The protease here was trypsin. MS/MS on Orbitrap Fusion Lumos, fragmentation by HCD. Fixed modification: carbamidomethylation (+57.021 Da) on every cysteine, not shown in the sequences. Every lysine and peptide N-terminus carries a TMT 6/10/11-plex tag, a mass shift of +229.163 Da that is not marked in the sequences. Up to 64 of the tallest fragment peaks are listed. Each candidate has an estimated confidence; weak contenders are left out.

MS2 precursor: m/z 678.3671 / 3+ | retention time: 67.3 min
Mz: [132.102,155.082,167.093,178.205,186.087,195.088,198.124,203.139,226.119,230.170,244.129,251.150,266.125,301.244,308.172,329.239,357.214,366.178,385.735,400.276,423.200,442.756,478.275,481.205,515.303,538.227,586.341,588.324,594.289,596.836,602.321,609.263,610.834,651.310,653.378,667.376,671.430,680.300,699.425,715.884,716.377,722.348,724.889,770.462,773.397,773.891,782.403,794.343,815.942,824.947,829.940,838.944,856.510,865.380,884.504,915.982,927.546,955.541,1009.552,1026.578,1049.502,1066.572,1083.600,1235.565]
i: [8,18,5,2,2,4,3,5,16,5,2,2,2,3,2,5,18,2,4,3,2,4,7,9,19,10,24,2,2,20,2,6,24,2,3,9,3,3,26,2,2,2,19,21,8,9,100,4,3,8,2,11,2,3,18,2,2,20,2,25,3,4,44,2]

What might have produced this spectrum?
VADALANAAGHLDDLPGAL
Posterior probability: 99%

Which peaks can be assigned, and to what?
132.102 y1 | 155.082 internal PG | 167.093 internal GH-CO | 186.087 internal AN | 195.088 internal GH | 203.139 y2 | 226.119 internal PGA | 230.170 intact tag | 251.150 internal HL | 266.125 internal AGH | 301.244 a1 | 308.172 internal GHL | 329.239 b1 | 357.214 y4 | 366.178 internal HLD | 400.276 b2 | 423.200 internal GHLD | 481.205 internal HLDD | 515.303 b3 | 586.341 b4 | 602.321 b11-NH3(2+) | 610.834 b11(2+) | 667.376 b12(2+) | 671.430 a5 | 699.425 b5 | 715.884 b13-H2O(2+) | 716.377 b13-NH3(2+) | 724.889 b13(2+) | 770.462 b6 | 773.397 b14-H2O(2+) | 773.891 b14-NH3(2+) | 782.403 b14(2+) | 829.940 b15-H2O(2+) | 838.944 b15(2+) | 856.510 a7 | 884.504 b7 | 915.982 b17(2+) | 927.546 a8 | 955.541 b8 | 1009.552 b9-NH3 | 1026.578 b9 | 1066.572 b10-NH3 | 1083.600 b10

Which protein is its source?
Alpha globin 1 (Hba-a1, Q91VB8), residues 63 to 81 (other genes whose proteins hold it: 5).

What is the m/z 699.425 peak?
m/z 699.425 is b5: the first 5 residues (VADAL), charge 1+.

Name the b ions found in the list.
b1, b2, b3, b4, b5, b6, b7, b8, b9, b10, b11, b12, b13, b14, b15 and b17.

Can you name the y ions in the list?
y1, y2 and y4.